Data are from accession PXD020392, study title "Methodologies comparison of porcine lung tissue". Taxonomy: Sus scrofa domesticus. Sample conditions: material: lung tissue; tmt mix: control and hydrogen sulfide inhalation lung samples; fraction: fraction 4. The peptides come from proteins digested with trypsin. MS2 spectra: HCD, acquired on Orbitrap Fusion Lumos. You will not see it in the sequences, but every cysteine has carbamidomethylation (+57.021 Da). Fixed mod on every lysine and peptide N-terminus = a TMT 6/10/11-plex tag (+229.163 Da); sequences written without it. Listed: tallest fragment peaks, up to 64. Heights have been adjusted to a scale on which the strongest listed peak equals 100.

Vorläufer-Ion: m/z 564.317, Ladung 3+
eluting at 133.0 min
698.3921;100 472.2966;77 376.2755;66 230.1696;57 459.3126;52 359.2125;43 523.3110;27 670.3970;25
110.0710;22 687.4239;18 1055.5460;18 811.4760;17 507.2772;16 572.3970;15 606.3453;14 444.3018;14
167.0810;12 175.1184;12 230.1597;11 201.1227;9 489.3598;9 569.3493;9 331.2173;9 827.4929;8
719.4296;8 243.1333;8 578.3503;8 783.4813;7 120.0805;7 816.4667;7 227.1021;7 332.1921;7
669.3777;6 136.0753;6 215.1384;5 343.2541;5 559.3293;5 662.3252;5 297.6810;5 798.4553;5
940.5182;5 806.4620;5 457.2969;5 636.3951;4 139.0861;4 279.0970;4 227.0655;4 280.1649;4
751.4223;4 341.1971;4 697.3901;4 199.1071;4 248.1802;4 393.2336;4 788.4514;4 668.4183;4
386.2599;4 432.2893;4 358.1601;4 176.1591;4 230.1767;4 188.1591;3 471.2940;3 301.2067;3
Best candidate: ELPELEDLM[Oxidation]K
Probability correct: 99%
Modified residues: oxidation on M9 | Bond coverage: 9 of 9 | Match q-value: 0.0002 | Neutral mass: 1689.929 Da | Stretches of unproven order: none
Peak identities: 698.3921 -> b4, 472.2966 -> b2, 376.2755 -> y1, 230.1696 -> cleaved tag, 459.3126 -> y2-CH4SO, 359.2125 -> b1, 523.3110 -> y2, 670.3970 -> a4, 687.4239 -> y4-CH4SO, 1055.5460 -> b7, 811.4760 -> b5, 572.3970 -> y3-CH4SO, 444.3018 -> a2, 569.3493 -> b3, 331.2173 -> a1, 243.1333 -> internal-EL, 783.4813 -> a5, 816.4667 -> y5-CH4SO, 227.1021 -> internal-PE, 215.1384 -> internal-EL-CO, 940.5182 -> b6, 636.3951 -> y3, 751.4223 -> y4, 199.1071 -> internal-PE-CO, 358.1601 -> internal-LED